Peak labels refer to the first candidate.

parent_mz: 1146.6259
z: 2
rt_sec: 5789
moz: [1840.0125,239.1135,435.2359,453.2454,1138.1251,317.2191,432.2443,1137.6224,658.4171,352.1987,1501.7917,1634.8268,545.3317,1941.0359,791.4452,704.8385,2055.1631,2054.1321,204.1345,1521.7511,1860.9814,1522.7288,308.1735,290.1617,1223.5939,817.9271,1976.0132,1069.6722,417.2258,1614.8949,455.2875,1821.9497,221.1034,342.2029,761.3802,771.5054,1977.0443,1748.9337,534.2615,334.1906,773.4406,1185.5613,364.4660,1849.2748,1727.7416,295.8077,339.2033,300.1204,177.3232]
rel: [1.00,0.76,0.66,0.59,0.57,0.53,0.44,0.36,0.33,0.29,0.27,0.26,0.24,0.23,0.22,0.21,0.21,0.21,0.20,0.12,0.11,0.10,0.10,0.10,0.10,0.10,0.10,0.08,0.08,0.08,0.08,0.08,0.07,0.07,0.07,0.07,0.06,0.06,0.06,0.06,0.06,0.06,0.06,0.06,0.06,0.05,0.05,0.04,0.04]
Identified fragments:
204.1345,y2
317.2191,y3
432.2443,y4
545.3317,y5
658.4171,y6
771.5054,y7
1069.6722,y10
1501.7917,y14
1614.8949,y15
1840.0125,y17
1941.0359,y18
2054.1321,y19
239.1135,b2
352.1987,b3
453.2454,b4
791.4452,b7
1223.5939,b11
704.8385,b13(2+)
1521.7511,b14
761.3802,b14(2+)
1634.8268,b15
817.9271,b15(2+)
1860.9814,b17
1976.0132,b18
221.1034,b2-H2O
334.1906,b3-H2O
435.2359,b4-H2O
773.4406,b7-H2O
1137.6224,precursor-H2O(2+)
1138.1251,precursor-NH3(2+)
339.2033,internal PQL
342.2029,internal LID
455.2875,internal LLID
Interpretation: HTITPQLSTEDNALLLIDLGK, firm, 99%
Calculated monoisotopic mass: 2291.2373 Da | Taxon: Escherichia coli | Measured neutral mass: 2291.237 Da

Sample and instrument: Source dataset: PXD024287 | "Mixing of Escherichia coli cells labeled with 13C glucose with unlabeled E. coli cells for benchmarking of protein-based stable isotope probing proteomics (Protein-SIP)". The sample was sourced from Escherichia coli. Recorded for this sample: strain: K-12; material: cell pellet; medium: M9 minimal medium with glucose. The protein sample was treated with trypsin for digestion. MS instrument: Q Exactive Plus | fragmentation: HCD.